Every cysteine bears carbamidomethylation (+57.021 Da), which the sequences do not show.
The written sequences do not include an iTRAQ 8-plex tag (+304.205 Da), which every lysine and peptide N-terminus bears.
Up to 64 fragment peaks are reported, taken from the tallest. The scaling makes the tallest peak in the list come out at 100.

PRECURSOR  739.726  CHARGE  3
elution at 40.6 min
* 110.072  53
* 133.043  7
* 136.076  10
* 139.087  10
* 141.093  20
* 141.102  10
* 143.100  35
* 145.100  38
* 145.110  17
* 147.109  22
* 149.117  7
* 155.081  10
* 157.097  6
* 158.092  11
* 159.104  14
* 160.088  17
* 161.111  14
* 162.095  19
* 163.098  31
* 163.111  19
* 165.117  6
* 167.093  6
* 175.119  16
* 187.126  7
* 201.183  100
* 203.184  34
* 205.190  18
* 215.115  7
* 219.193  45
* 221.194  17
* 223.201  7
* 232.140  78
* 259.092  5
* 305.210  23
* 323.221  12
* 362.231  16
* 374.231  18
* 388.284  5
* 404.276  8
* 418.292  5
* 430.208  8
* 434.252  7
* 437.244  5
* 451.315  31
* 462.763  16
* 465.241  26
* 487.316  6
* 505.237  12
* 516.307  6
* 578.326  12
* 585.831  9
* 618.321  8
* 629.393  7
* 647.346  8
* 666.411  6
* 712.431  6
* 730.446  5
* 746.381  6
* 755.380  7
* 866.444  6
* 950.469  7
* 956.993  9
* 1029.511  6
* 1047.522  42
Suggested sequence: CICKPGFQLASDGR
Posterior probability: 99%
Mods: only the fixed ones; Elemental formula: C81[13C]14H157N27[15N]2O27S2; Calculated monoisotopic mass: 2216.1656 Da; Share of listed intensity explained: 24%; Bonds covered: 9 of 13; Protein: Fibrillin-1 (FBN1, P35555); Location: 596-609; Measured neutral mass: 2216.156 Da; Order taken from the database: C3-K4, G6-F7, A10-D12
Fragment ions:
* 110.072  53 (unassigned)
* 133.043  7 (immonium C(cam))
* 136.076  10 (unassigned)
* 139.087  10 (unassigned)
* 141.093  20 (unassigned)
* 141.102  10 (unassigned)
* 143.100  35 (unassigned)
* 145.100  38 (unassigned)
* 145.110  17 (unassigned)
* 147.109  22 (unassigned)
* 149.117  7 (unassigned)
* 155.081  10 (unassigned)
* 157.097  6 (unassigned)
* 158.092  11 (y1-NH3)
* 159.104  14 (unassigned)
* 160.088  17 (unassigned)
* 161.111  14 (unassigned)
* 162.095  19 (unassigned)
* 163.098  31 (unassigned)
* 163.111  19 (unassigned)
* 165.117  6 (unassigned)
* 167.093  6 (unassigned)
* 175.119  16 (y1)
* 187.126  7 (unassigned)
* 201.183  100 (unassigned)
* 203.184  34 (unassigned)
* 205.190  18 (unassigned)
* 215.115  7 (y2-NH3)
* 219.193  45 (unassigned)
* 221.194  17 (unassigned)
* 223.201  7 (unassigned)
* 232.140  78 (y2)
* 259.092  5 (unassigned)
* 305.210  23 (unassigned)
* 323.221  12 (unassigned)
* 362.231  16 (unassigned)
* 374.231  18 (unassigned)
* 388.284  5 (unassigned)
* 404.276  8 (unassigned)
* 418.292  5 (unassigned)
* 430.208  8 (int. PGFQ)
* 434.252  7 (unassigned)
* 437.244  5 (a1)
* 451.315  31 (unassigned)
* 462.763  16 (unassigned)
* 465.241  26 (b1)
* 487.316  6 (unassigned)
* 505.237  12 (y5)
* 516.307  6 (unassigned)
* 578.326  12 (b2)
* 585.831  9 (b4²⁺)
* 618.321  8 (y6)
* 629.393  7 (unassigned)
* 647.346  8 (unassigned)
* 666.411  6 (unassigned)
* 712.431  6 (unassigned)
* 730.446  5 (unassigned)
* 746.381  6 (y7)
* 755.380  7 (unassigned)
* 866.444  6 (unassigned)
* 950.469  7 (y9)
* 956.993  9 (unassigned)
* 1029.511  6 (y10-H2O)
* 1047.522  42 (y10)

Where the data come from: The sample originates from Homo sapiens. Sample conditions: material: uterosacral ligament connective tissue. Protein cleavage by trypsin. Recorded on Q Exactive.